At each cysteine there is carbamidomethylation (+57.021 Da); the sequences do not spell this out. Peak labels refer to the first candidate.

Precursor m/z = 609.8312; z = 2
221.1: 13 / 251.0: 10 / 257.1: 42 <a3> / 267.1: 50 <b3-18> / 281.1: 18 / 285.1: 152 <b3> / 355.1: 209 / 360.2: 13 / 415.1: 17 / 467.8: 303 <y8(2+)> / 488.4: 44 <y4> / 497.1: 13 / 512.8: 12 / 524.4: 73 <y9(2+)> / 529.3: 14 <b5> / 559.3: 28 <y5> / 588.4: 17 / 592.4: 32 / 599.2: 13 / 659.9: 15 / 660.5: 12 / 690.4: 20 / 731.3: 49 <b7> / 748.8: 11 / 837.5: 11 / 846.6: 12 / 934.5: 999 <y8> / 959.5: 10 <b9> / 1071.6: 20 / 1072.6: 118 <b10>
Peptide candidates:
1. (carb)-GALPFMADLIK (0.85)
Modifications: carbamylation on the N-terminus; Theoretical neutral mass: 1217.6478 Da; Mass error: +0.0 ppm; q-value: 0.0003; Source protein: Hypoxanthine-guanine phosphoribosyltransferase (hprT, P37472); Residues: 44-54; Species: Bacillus subtilis; Precursor neutral mass: 1217.648 Da; Residues the ladder does not order: G1-A2, P4-F5, D8-L9

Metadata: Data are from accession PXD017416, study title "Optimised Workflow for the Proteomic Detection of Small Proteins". Organism(s): Bacillus subtilis subsp. subtilis str. 168. Experimental condition: strain: 168 trp+; material: cells; extract: Lys-C digest; method: LTQ Orbitrap Elite, CID. The fragmentation method was CID. Fragment masses are of low resolution, good to about 0.5 m/z.